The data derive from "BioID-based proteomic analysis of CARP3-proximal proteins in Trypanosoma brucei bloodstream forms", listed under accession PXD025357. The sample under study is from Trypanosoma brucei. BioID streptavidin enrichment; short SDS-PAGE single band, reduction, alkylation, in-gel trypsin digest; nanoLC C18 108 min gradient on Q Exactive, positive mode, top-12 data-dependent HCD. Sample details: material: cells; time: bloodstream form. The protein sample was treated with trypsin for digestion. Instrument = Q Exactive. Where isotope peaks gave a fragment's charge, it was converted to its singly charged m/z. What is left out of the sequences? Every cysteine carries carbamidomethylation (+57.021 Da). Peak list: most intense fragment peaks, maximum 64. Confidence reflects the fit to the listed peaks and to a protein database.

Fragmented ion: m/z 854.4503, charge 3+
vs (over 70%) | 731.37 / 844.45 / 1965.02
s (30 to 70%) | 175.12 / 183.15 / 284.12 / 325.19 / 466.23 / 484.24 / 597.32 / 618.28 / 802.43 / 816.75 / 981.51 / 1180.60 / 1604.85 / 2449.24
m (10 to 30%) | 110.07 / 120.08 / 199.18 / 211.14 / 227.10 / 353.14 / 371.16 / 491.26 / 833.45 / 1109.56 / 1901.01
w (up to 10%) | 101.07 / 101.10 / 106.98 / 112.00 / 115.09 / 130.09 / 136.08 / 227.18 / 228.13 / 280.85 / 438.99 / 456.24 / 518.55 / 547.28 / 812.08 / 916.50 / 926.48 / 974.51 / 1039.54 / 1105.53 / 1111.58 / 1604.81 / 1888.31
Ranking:
1. IPEGSIIM(ox)TPVQVAQHLLGEQER (near certain)
PTMs: oxidation on M8 | Elemental formula: C111H185N31O36S | Mass error: -1.1 ppm | Matched intensity: 81% | Bond coverage: 14 of 22 | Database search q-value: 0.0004 | Protein: NTF2 domain-containing protein (Tb10.70.5500, Q38C20) | Protein positions: 146-168 | Protein's organism: Trypanosoma brucei | Observed mass: 2560.329 Da | Order not shown by the fragments: G4-S5, M8-T9, P10-V13, G19-E22
Assigned peaks: 175.12 y1, 618.28 y5, 731.37 y6, 844.45 y7, 981.51 y8, 491.26 y8^2, 1109.56 y9, 1180.60 y10, 802.43 y14^2, 926.48 y16^2, 1965.02 y17, 1039.54 y18^2, 1111.58 y20^2, 816.75 y22^3, 211.14 b2, 484.24 b5, 597.32 b6, 1901.01 y17-CH4SO, 974.51 y17-NH3^2, 466.23 b5-H2O, 183.15 a2, 456.24 a5, 199.18 int. II-CO, 227.10 int. PE, 227.18 int. II, 228.13 int. VQ, 284.12 int. PEG, 325.19 int. PVQ, 371.16 int. PEGS, 101.07 Imm-Q, 110.07 Imm-H